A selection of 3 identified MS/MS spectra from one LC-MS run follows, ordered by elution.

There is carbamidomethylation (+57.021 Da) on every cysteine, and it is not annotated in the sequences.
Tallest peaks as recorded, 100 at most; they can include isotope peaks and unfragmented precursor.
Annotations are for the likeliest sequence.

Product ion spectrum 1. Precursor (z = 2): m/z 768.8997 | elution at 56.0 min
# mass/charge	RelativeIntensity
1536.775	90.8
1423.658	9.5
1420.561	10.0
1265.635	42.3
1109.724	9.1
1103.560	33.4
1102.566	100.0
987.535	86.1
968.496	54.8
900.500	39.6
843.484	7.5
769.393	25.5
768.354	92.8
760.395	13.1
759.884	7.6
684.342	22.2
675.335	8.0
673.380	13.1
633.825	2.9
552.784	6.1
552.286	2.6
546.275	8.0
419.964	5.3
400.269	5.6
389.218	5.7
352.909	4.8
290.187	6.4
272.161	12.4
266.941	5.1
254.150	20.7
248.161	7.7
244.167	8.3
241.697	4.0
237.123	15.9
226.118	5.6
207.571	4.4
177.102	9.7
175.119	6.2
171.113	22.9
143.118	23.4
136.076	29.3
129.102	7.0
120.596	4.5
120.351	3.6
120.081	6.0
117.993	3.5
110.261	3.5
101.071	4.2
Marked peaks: 129.10 (y1-H2O), 136.08 (imm. Y), 143.12 (a2), 171.11 (b2), 244.17 (y2), 254.15 (b3-H2O), 272.16 (b3), 400.27 (y3), 673.38 (y5), 675.34 (y12-NH3²⁺), 759.88 (parent-H2O²⁺), 760.40 (parent-NH3²⁺), 843.48 (y7), 900.50 (y8), 987.54 (y9), 1102.57 (y10), 1103.56 (y10 M+1), 1265.64 (y11), 1536.78 (parent)
Proposed sequence: GLTYN(+0.98)SGGLCLRPK, fairly confident, 90%

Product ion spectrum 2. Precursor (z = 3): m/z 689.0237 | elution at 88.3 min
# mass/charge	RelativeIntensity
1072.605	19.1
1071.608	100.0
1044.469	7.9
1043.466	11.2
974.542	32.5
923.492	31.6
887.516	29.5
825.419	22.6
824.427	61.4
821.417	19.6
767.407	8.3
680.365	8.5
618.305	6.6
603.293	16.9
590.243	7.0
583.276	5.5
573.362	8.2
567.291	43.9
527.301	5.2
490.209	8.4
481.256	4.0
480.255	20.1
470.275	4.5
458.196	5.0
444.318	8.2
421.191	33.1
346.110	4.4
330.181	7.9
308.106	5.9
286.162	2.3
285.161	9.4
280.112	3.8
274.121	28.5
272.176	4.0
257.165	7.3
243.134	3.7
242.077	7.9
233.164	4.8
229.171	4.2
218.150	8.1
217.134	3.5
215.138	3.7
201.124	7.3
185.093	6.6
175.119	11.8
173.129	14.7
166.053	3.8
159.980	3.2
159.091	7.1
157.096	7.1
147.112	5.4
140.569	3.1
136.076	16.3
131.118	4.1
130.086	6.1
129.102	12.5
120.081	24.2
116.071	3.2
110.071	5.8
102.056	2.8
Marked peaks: 102.06 (imm. E), 120.08 (imm. F), 159.09 (imm. W), 175.12 (y1), 470.28 (b4), 480.26 (y4), 481.26 (y4 M+1), 527.30 (b5), 567.29 (y5), 680.37 (y6), 767.41 (y7), 824.43 (y8), 923.49 (y9), 1043.47 (b10), 1044.47 (b10 M+1)
Proposed sequence: LGLWGTGDNEVVGSLSGFTR, fairly confident, 90%

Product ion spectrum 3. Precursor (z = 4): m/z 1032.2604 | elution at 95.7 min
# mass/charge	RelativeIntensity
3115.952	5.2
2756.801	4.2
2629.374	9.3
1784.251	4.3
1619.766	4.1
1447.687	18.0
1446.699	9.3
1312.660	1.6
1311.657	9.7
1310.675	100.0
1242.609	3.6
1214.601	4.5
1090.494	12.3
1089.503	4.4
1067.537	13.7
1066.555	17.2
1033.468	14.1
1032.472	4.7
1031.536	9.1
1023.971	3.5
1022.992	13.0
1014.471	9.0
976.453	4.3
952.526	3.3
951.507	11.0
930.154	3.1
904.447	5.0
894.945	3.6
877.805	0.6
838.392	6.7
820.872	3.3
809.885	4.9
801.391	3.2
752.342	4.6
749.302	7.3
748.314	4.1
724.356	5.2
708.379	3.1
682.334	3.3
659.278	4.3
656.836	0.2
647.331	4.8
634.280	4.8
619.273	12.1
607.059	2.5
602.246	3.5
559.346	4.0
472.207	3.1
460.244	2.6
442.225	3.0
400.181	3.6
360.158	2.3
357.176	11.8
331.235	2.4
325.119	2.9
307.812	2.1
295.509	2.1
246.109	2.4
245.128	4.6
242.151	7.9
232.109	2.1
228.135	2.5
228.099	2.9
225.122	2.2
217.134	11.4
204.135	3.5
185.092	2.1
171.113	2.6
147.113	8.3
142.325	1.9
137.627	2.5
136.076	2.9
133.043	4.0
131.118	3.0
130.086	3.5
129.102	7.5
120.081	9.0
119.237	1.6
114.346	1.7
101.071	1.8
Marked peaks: 101.07 (imm. Q), 120.08 (imm. F), 129.10 (y1-H2O), 130.09 (y1-NH3), 133.04 (imm. C(cam)), 136.08 (imm. Y), 147.11 (y1), 171.11 (int GL), 217.13 (int PF-CO), 228.10 (b3-H2O), 228.14 (int GLG), 245.13 (int PF), 246.11 (b3), 331.24 (y3), 360.16 (int DPF), 442.23 (b5-H2O), 460.24 (b5), 559.35 (y5), 647.33 (y12-NH3²⁺), 724.36 (a7), 752.34 (b7), 801.39 (b15-NH3²⁺), 809.89 (b15²⁺), 838.39 (b16²⁺), 894.95 (b17²⁺), 951.51 (y9), 976.45 (y19-NH3²⁺), 1014.47 (b20-NH3²⁺), 1022.99 (b20²⁺), 1066.56 (y10), 1310.68 (y12)
Proposed sequence: SGTLTYESVHQTTNVGLGQALCVGLGGDPFN(+0.98)GTSFIDALK, fairly confident, 90%

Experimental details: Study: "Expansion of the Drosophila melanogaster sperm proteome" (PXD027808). Sample source (organism): Drosophila melanogaster. Proteomic analysis of sperm isolated from seminal vesicles of Drosophila melanogaster males to expand the sperm proteome. Sperm came from 7-day-old virgin and mated males, about 300 males pooled per replicate, with two biological replicates per condition planned. Digestion of the proteins employed trypsin. Measured on Q Exactive.